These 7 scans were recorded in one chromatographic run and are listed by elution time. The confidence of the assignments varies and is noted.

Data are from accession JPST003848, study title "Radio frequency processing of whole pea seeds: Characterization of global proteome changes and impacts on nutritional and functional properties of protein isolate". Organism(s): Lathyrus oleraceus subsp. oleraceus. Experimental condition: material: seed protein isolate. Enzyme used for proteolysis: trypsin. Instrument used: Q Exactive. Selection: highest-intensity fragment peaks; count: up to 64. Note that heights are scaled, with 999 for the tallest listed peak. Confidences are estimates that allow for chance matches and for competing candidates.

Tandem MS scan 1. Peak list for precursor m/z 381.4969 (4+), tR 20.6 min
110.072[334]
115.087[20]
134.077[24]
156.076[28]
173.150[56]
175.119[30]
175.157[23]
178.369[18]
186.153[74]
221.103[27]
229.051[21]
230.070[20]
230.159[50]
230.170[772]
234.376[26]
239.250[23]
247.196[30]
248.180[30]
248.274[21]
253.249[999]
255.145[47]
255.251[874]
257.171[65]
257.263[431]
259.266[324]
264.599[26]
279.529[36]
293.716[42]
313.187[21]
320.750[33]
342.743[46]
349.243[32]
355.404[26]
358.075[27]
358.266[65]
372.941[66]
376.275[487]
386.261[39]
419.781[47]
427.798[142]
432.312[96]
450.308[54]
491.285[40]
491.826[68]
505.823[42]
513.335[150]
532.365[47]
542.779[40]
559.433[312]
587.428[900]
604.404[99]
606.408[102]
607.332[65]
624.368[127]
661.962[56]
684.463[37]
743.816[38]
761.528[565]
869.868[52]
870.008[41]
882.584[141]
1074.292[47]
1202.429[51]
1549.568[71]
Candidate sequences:
1. (tmt)-K(tmt)PPTQHK(tmt), likely
Fragment assignments: 376.275 -> y1, 513.335 -> y2, 257.171 -> y2^2, 587.428 -> b1, 342.743 -> b2^2, 882.584 -> b4, 505.823 -> b5^2, 358.266 -> y1-H2O, 624.368 -> y3-NH3, 559.433 -> a1, 110.072 -> imm H, 230.170 -> cleaved tag

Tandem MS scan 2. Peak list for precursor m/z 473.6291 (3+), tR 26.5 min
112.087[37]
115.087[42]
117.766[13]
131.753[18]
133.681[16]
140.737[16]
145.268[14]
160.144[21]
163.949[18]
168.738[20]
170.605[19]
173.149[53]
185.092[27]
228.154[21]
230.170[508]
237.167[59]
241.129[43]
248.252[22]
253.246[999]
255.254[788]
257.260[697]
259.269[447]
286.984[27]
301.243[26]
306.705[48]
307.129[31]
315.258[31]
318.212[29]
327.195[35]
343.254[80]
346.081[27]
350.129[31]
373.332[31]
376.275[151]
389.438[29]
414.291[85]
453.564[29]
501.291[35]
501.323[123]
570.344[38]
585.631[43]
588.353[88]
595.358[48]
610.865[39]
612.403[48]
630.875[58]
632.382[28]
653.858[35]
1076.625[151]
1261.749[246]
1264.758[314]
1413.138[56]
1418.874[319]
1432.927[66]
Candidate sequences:
1. (tmt)-LASSTTRPK(tmt), probable
Fragment assignments: 376.275 -> y1, 237.167 -> y2^2, 1076.625 -> y8, 343.254 -> b1, 414.291 -> b2, 501.323 -> b3, 588.353 -> b4, 612.403 -> y3-NH3, 306.705 -> y3-NH3^2, 570.344 -> b4-H2O, 315.258 -> a1, 1418.874 -> parent, 112.087 -> imm R-NH3, 230.170 -> cleaved tag

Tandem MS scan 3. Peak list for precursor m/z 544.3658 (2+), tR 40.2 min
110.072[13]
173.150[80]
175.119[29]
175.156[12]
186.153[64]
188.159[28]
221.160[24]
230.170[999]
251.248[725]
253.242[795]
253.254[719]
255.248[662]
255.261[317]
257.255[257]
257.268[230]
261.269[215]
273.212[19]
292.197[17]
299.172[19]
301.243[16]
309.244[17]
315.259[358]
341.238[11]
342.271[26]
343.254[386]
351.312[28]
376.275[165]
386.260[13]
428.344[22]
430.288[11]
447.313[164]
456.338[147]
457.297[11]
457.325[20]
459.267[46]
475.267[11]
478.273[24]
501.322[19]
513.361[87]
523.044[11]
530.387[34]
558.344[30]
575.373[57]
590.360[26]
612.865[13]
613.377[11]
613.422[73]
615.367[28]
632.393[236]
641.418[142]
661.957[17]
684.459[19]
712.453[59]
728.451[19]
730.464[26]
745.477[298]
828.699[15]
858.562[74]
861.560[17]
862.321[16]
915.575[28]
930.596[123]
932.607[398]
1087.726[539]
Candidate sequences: unassigned

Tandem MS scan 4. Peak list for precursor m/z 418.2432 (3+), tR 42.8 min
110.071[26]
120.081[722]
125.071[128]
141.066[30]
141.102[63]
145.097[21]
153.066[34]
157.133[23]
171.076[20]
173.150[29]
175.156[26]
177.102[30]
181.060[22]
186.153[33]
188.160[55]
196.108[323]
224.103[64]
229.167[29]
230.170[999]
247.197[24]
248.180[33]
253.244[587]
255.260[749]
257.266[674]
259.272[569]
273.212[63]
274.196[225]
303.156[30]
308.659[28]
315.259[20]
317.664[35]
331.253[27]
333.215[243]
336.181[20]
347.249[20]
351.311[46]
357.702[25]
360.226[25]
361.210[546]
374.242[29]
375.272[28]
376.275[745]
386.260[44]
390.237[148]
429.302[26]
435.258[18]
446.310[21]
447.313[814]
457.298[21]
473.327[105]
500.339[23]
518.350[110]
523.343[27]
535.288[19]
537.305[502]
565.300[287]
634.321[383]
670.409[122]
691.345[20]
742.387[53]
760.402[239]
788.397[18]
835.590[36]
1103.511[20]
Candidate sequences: none found

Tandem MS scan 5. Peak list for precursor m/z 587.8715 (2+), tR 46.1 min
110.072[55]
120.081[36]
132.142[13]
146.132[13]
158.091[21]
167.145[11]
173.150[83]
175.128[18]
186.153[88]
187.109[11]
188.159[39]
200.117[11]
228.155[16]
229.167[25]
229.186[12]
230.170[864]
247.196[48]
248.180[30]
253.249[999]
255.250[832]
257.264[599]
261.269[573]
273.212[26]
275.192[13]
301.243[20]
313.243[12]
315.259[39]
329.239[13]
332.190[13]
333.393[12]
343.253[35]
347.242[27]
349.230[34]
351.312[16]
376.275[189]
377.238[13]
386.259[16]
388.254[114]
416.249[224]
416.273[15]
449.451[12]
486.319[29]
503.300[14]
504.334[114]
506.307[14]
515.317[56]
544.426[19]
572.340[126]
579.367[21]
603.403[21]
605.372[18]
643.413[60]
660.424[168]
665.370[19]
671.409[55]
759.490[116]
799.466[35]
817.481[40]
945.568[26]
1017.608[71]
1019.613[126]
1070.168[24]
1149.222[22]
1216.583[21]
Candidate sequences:
1. (ac)-LFLGVVQK(tmt), unlikely
2. (ac)-LFLVGVQK(tmt), unlikely
Two adjacent residues could be the other way round.
Fragment assignments (top candidate): 376.275 -> y1, 504.334 -> y2, 603.403 -> y3, 759.490 -> y5, 416.249 -> b3, 572.340 -> b5, 671.409 -> b6, 799.466 -> b7, 486.319 -> y2-H2O, 388.254 -> a3, 643.413 -> a6, 579.367 -> parent-NH3^2, 120.081 -> imm F, 230.170 -> cleaved tag

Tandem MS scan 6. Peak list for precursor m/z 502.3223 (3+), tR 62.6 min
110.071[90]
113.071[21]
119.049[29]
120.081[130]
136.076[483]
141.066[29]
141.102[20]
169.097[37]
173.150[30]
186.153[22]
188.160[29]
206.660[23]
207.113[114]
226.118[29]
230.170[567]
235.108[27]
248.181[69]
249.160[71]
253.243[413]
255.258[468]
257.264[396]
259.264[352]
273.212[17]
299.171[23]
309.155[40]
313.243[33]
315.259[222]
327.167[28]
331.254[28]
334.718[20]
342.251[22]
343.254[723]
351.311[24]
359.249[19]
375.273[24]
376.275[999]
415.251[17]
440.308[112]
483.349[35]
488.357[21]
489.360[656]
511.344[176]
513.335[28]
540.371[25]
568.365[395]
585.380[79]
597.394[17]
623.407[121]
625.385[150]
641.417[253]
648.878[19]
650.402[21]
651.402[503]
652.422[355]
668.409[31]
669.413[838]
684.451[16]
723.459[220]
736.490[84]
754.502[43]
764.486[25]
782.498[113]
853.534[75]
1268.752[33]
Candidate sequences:
1. (tmt)-APLGGM(ox)K(tmt)K(tmt), possible
Fragment assignments: 376.275 -> y1, 511.344 -> b3, 568.365 -> b4, 625.385 -> b5, 359.249 -> y1-NH3, 273.212 -> a1, 483.349 -> a3, 540.371 -> a4, 597.394 -> a5, 230.170 -> cleaved tag

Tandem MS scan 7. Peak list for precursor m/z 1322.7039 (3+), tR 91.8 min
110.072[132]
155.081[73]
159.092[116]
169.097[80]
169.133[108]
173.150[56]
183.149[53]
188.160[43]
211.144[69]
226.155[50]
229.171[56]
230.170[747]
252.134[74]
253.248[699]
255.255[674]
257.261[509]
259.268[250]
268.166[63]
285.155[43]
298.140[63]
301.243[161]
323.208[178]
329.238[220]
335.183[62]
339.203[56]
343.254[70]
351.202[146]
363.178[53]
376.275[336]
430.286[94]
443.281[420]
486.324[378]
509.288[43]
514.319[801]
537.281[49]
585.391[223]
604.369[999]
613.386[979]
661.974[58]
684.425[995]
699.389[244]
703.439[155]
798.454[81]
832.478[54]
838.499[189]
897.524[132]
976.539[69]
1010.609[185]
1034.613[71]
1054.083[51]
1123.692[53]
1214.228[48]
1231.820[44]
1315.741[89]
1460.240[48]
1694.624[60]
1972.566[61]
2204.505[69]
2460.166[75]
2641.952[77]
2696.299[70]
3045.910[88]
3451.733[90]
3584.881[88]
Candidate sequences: unassigned